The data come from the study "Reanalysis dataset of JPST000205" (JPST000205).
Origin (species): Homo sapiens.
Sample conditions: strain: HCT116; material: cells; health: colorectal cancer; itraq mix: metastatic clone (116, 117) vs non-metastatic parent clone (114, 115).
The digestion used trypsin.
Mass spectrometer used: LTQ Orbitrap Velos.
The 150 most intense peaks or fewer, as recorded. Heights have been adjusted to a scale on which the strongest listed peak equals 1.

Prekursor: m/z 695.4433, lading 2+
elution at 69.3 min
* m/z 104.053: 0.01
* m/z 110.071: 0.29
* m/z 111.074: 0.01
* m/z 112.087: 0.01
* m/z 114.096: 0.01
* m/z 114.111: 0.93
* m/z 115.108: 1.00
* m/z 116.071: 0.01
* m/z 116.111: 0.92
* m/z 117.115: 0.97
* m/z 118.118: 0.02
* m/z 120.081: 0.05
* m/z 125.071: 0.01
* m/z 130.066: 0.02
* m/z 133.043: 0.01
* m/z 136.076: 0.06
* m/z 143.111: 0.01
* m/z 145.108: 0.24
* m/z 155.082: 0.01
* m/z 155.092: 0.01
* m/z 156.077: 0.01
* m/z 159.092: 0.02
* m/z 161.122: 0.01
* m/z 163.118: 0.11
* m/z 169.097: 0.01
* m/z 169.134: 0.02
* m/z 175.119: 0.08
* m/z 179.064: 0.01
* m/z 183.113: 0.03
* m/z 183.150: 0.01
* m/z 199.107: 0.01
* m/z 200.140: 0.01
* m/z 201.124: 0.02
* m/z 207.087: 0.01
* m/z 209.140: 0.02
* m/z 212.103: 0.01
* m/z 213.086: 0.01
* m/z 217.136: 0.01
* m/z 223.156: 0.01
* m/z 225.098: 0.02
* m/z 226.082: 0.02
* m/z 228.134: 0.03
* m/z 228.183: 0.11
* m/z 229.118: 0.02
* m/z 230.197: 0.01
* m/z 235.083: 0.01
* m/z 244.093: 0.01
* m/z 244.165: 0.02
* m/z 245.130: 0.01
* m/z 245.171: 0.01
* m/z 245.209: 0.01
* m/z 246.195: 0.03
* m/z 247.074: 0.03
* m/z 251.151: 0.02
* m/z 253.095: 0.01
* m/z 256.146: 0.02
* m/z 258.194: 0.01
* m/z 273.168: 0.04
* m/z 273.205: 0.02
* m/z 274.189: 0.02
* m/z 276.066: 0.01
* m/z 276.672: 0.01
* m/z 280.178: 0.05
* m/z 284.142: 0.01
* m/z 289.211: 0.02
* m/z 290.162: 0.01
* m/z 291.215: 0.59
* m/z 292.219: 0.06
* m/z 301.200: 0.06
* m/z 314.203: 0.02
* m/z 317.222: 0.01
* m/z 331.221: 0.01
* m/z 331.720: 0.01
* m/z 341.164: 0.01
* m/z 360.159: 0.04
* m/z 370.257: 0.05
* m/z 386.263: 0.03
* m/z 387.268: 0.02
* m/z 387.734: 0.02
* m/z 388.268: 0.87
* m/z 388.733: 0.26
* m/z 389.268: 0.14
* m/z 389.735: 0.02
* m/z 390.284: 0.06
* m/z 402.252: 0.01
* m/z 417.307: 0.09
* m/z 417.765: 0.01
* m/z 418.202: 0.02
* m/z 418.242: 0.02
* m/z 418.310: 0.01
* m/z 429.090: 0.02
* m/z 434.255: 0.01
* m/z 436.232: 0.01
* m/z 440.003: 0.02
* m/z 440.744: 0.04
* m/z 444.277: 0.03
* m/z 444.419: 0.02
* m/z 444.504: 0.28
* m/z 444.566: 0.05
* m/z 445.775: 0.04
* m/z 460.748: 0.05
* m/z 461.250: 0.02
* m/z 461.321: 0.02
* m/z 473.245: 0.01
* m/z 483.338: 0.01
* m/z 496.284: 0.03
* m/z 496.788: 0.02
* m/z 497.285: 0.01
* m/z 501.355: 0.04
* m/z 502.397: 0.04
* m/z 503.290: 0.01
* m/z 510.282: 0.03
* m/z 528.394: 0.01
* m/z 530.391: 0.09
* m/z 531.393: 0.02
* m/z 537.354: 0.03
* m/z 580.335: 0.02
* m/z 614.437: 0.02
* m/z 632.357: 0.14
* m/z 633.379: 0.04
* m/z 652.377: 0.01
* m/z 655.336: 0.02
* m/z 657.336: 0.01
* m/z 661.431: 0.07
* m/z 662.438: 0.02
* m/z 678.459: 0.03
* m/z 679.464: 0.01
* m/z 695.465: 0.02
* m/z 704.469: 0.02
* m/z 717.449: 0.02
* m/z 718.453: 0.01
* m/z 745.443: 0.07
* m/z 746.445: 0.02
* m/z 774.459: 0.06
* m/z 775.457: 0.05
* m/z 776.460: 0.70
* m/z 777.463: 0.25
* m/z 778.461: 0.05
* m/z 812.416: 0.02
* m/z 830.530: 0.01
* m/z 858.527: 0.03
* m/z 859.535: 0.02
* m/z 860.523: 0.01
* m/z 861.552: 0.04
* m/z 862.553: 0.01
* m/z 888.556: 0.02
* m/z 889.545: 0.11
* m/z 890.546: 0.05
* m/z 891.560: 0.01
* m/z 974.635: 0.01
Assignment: [iTRAQ4plex]-K[iTRAQ4plex]LMDLLPK[iTRAQ4plex]
Est. probability: 0.99
Molecular formula: C56[13C]9H116N13[15N]3O14S | Theoretical neutral mass: 1388.8791 Da | Share of listed intensity explained: 71% | Backbone bonds with an ion: 7 of 7 | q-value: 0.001 | Observed mass: 1388.872 Da
Peak labels: immonium M (104.053), reporter (114.111), reporter (115.108), reporter (116.111), reporter (117.115), reporter M+1 (118.118), whole tag (145.108), DL-28 internal (201.124), LM-28 internal (217.136), DL internal (229.118), LM internal (245.130), MD internal (247.074), y1-18 (273.205), y1-17 (274.189), y1 (291.215), y1 M+1 (292.219), LMD internal (360.159), y2-18 (370.257), y2 (388.268), b4^2 (388.733), y2 M+1 (389.268), b1 (417.307), LMDL internal (473.245), y3-18 (483.338), y3 (501.355), a2 (502.397), b2 (530.391), b2 M+1 (531.393), y4 (614.437), b3 (661.431), b3 M+1 (662.438), b4 (776.460), b4 M+1 (777.463), b4 M+2 (778.461), a5 (861.552), a5 M+1 (862.553), b5 (889.545), b5 M+1 (890.546), b5 M+2 (891.560)